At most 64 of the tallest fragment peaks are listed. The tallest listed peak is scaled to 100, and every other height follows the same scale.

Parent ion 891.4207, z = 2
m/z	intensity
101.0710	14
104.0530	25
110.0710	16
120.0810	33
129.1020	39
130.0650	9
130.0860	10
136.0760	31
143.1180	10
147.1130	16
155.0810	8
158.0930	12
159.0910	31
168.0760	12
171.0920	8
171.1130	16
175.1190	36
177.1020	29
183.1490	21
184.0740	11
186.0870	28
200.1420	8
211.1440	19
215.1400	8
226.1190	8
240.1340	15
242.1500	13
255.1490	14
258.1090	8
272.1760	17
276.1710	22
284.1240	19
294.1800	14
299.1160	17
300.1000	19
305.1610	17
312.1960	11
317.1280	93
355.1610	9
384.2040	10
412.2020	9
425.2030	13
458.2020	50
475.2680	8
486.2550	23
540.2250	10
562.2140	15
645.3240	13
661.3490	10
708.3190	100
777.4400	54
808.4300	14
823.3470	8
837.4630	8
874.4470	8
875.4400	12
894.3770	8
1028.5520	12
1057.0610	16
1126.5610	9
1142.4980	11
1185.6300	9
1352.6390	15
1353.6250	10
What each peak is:
147.1130: y1
425.2030: y3
540.2250: y4
708.3190: y6
823.3470: y7
894.3770: y8
1142.4980: y10
1352.6390: y12
186.0870: b2
317.1280: b3
129.1020: y1-H2O
130.0860: y1-NH3
168.0760: b2-H2O
299.1160: b3-H2O
300.1000: b3-NH3
412.2020: b4-H2O
101.0710: a1
158.0930: a2
183.1490: int. LP-CO
211.1440: int. LP
215.1400: int. LT
284.1240: int. ADP
355.1610: int. ADPA
562.2140: int. PADYD
645.3240: int. PLTFAD
104.0530: Imm-M
120.0810: Imm-F
136.0760: Imm-Y
Candidate sequences:
1. QGMLPLTFADPADYDK: 99%
Modified residues: none; Chemical formula: C80H120N18O26S; Theoretical neutral mass: 1780.8342 Da; Bond coverage: 10 of 15; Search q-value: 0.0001; Protein: Aconitate hydratase, mitochondrial (tca-3, Q7S4W0); Protein's organism: Neurospora crassa

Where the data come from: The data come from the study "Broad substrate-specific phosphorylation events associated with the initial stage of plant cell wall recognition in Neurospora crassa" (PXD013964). This one is from Neurospora crassa. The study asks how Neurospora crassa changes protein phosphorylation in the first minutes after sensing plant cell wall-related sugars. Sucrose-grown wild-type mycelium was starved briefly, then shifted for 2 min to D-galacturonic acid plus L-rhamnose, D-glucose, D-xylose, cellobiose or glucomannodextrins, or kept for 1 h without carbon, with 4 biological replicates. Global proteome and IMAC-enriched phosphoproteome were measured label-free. The sample: strain: FGSC 2489; genotype: wild type; medium: Vogel's salts, pre-grown on 2% sucrose; treatment: glucomannodextrins; dose: 2 mM; time: 2 minute. The proteins had been digested by trypsin. Spectra were acquired on Q Exactive.